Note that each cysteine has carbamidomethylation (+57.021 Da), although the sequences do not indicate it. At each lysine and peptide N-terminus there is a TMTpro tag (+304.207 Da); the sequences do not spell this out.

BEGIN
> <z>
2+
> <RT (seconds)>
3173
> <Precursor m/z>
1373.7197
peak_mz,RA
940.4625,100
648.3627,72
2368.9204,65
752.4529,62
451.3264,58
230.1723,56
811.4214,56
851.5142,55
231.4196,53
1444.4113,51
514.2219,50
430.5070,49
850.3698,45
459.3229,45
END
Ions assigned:
y1	451.33
y4	752.45
y5	851.51
b3	648.36
b4	811.42
b5	940.46
First choice: SQQYEQAADAELAWVAETK (probable, 90%)
Modified residues: only the fixed ones; Formula: C109[13C]14H190N26[15N]4O40; Mass error: +5.2 ppm; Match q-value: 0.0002; Protein: Microtubule-actin cross-linking factor 1, isoforms 6/7 (Macf1, Q69ZZ9); Location: 1595-1613; Precursor neutral mass: 2745.425 Da; Order taken from the database: S1-Q3, Q6-W14, A16-T18

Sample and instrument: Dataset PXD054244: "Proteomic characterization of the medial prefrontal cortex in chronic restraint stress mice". Sample from Mus musculus. The sample: material: medial prefrontal cortex. The proteins had been digested by trypsin. The instrument in this experiment was Orbitrap Fusion Lumos.